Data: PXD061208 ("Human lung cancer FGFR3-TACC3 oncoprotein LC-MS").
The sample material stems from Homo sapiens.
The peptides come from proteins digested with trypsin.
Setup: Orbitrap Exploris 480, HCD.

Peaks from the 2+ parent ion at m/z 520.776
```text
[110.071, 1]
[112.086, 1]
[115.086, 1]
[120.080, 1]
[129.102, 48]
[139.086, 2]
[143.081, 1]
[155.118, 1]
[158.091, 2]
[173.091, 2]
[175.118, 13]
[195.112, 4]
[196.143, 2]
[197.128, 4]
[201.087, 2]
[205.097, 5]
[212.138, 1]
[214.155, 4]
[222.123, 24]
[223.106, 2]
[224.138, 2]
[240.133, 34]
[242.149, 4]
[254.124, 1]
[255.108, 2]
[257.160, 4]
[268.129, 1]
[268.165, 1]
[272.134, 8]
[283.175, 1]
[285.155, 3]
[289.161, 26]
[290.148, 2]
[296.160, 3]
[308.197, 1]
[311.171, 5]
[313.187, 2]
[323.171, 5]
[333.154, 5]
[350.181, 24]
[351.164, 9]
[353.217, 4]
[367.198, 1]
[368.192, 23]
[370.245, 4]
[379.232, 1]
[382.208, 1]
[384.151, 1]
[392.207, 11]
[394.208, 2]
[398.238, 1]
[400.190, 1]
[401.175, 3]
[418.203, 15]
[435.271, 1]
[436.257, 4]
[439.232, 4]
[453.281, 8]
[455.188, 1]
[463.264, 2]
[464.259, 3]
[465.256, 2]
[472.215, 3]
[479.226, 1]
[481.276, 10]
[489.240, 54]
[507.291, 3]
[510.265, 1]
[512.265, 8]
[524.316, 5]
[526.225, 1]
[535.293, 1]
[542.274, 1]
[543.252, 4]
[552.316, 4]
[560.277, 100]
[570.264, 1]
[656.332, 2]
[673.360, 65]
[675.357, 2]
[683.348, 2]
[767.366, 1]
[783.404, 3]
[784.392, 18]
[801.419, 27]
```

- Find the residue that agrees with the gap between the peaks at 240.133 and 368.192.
  The spacing of 128.059 matches glutamine (Q), whose residue mass is 128.059.

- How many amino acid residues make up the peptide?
  Residues: 9.

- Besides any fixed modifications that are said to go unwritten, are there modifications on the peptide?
  Reportable modification: yes; cyclisation to pyroglutamate on the N-terminus.

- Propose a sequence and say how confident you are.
  (pyro)-EKQLAAENR
Conf.: 90%

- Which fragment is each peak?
    112.086 imm(R-NH3)
  115.086 int. AA-CO
  143.081 int. AA
  158.091 y1-NH3
  173.091 int. AE-CO
  175.118 y1
  201.087 int. AE
  212.138 a2
  214.155 int. QL-CO
  222.123 b2-H2O
  223.106 b2-NH3
  240.133 b2
  242.149 int. QL
  257.160 int. KQ
  272.134 y2-NH3
  289.161 y2
  313.187 int. QLA
  350.181 b3-H2O
  351.164 b3-NH3
  368.192 b3
  370.245 int. KQL
  392.207 y7-H2O++
  400.190 y3-H2O
  401.175 y3-NH3
  418.203 y3
  453.281 a4
  463.264 b4-H2O
  465.256 y8++
  472.215 y4-NH3
  481.276 b4
  489.240 y4
  512.265 parent-NH3++
  524.316 a5
  543.252 y5-NH3
  552.316 b5
  560.277 y5
  656.332 y6-NH3
  673.360 y6
  783.404 y7-H2O
  784.392 y7-NH3
  801.419 y7

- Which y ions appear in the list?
  y1, y2, y3, y4, y5, y6, y7 and y8.

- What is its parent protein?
  Myosin-9 (MYH9, P35579), residues 859 to 867.